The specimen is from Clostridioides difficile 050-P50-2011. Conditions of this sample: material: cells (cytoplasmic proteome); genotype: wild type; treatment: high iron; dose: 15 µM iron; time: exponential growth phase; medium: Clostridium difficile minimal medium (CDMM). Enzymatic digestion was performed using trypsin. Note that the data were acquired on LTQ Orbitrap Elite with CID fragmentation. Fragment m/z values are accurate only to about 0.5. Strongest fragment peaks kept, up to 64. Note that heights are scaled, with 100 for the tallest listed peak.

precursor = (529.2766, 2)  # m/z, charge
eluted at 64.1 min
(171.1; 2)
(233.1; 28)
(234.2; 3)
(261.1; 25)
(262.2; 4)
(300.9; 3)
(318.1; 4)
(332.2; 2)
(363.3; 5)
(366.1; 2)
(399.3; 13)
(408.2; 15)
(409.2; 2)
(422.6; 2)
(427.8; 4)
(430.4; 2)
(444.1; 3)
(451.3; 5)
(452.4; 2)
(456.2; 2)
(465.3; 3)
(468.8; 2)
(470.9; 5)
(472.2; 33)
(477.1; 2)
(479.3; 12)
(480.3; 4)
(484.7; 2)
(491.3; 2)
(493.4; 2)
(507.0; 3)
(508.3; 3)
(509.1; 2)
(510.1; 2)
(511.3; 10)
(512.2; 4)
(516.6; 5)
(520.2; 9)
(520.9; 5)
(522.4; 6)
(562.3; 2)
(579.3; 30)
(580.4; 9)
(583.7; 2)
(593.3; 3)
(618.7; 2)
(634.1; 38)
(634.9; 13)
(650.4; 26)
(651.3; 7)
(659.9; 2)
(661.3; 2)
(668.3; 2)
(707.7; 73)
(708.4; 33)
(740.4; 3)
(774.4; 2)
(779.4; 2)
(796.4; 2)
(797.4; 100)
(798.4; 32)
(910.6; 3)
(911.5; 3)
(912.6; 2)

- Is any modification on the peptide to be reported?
  No, none.

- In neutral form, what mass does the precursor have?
  Evaluating 2 × (m/z − 1.00728) gives 1056.539 Da.

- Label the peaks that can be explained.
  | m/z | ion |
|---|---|
| 318.1 | y3 +GNK |
| 465.3 | y4 +F |
| 522.4 | y5 +G |
| 579.3 | y6 +G |
| 650.4 | y7 +A |
| 797.4 | y8 +F |
| 399.3 | y8^2 |
| 910.6 | y9 +L |
| 408.2 | b3 +FLF |
| 479.3 | b4 +A |
| 593.3 | b6 +GG |
| 740.4 | b7 +F |
| 911.5 | b9 +GN |
| 233.1 | a2 |
| 451.3 | a4 |
| 508.3 | a5 |
| 261.1 | y2 or b2 |
| 520.2 | prec-H2O^2 |
| 409.2 | b3+i |
| 480.3 | b4+i |
| 580.4 | y6+i |
| 651.3 | y7+i |
| 798.4 | y8+i |
| 912.6 | b9+i |

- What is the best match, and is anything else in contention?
  FLFAGGFGNK
Reliability: 0.99
Other contenders: none found